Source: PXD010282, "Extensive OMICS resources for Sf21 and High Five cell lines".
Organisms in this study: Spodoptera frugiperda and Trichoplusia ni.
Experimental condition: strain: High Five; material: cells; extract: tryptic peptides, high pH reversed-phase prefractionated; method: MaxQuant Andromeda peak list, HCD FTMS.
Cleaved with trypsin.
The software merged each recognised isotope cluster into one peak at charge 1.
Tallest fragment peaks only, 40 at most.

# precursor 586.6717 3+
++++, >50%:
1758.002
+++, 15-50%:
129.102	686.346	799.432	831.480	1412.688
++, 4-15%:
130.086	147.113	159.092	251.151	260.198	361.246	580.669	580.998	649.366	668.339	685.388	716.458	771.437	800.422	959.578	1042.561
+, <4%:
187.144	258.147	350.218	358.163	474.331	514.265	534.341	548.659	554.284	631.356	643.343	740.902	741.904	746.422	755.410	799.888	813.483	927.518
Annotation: p+ 1758.002, y7+ 831.480, y1-H2O+ 129.102, b7+ 799.432, b6+ 686.346, y1+ 147.113, y8+ 959.578, a7+ 771.437, p-NH3+++ 580.998, y6+ 716.458, b9+ 1042.561, y2+ 260.198, y3+ 361.246, p-H2O+++ 580.669, y1-NH3+ 130.086, b6-H2O+ 668.339, internal DEI 358.163, b4+ 514.265, b13-H2O++ 740.902, y4+ 474.331, y7-H2O+ 813.483, b8+ 927.518, y6-NH3++ 350.218
Ranked matches:
* DREIATLKDEILTLK [very high, 99%]
Monoisotopic mass: 1756.9935 Da
Intensity explained: 78%
Bond coverage: 9 of 14
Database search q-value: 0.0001
Protein match: G kinase-anchoring protein 1-like (LOC113503592, A0A7E5WMT1)
Position in protein: 219-233
Organism: Trichoplusia ni
Measured neutral mass: 1756.993 Da